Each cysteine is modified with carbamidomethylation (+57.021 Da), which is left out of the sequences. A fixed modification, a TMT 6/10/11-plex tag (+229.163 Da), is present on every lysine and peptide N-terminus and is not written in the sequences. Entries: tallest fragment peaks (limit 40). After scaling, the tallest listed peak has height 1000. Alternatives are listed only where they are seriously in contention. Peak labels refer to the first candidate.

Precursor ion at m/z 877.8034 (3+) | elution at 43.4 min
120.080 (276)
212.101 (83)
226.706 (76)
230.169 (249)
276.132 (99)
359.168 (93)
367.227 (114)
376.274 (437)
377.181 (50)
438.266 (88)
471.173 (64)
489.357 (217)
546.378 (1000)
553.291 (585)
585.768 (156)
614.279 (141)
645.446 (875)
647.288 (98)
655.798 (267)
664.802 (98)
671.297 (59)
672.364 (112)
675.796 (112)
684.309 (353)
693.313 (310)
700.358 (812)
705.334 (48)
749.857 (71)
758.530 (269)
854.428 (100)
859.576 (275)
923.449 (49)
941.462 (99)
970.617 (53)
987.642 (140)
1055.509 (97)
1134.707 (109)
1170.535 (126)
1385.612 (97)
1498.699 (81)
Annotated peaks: 376.27 (y1); 489.36 (y2); 546.38 (y3); 645.45 (y4); 758.53 (y5); 859.58 (y6); 987.64 (y7); 1134.71 (y8); 367.23 (b1); 438.27 (b2); 553.29 (b3); 700.36 (b4); 854.43 (b6); 941.46 (b7); 1055.51 (b8); 970.62 (y7-NH3); 923.45 (b7-H2O); 655.80 (b11-NH3++); 684.31 (b12-NH3++); 672.36 (a4); 276.13 (internal-FQ); 359.17 (internal-FQT-H2O); 377.18 (internal-FQT); 120.08 (F immonium); 230.17 (intact tag)
Best candidate: HADFPGSNNGTGLFQTIVGLK
Estimated confidence: 0.90
PTMs: only the fixed ones; Theoretical neutral mass: 2630.4222 Da; Precursor mass error: -12.9 ppm; Share of listed intensity explained: 81%; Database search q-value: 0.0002; Protein's organism: Arabidopsis thaliana; Precursor neutral mass: 2630.388 Da

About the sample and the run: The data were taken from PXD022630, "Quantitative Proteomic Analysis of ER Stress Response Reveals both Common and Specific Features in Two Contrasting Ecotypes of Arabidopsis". Organism(s): Arabidopsis thaliana. The sample: material: whole seedlings. Protease used: trypsin. Instrument and fragmentation method: Q Exactive, HCD.